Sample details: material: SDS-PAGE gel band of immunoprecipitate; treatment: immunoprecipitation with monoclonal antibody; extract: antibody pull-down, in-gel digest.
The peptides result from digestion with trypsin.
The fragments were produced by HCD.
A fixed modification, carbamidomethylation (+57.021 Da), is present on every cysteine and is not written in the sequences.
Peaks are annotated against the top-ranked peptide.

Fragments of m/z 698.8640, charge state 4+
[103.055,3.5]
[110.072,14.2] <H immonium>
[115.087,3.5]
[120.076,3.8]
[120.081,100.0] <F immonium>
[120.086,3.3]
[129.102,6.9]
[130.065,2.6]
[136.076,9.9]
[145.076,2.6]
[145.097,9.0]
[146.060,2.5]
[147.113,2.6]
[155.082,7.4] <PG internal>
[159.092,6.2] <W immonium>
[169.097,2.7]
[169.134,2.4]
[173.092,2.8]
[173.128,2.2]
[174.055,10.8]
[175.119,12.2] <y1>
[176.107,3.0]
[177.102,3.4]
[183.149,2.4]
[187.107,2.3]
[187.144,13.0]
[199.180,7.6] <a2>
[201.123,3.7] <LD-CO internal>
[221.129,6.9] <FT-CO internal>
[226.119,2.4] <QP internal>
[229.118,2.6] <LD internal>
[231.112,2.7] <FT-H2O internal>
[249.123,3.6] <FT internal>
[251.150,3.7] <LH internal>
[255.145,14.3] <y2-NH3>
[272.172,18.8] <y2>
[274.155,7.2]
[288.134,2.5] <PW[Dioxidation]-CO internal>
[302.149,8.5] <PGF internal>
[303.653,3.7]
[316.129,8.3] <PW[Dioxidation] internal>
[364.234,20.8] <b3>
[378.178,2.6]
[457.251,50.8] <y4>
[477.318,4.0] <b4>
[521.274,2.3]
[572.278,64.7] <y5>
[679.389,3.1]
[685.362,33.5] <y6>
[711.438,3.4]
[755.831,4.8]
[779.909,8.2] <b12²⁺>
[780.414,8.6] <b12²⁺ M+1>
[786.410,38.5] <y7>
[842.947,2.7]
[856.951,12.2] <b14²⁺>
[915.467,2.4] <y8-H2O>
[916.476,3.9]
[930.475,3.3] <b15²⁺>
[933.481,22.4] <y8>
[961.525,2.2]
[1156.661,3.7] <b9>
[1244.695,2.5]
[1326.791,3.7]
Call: ILHIKHWLDSPW[Dioxidation]PGFFTLDGQPR (80%); ILHIKHW[Dioxidation]LDSPWPGFFTLDGQPR (5%)
The peaks do not settle the modification site.
Taxon: Homo sapiens | Measured neutral mass: 2791.427 Da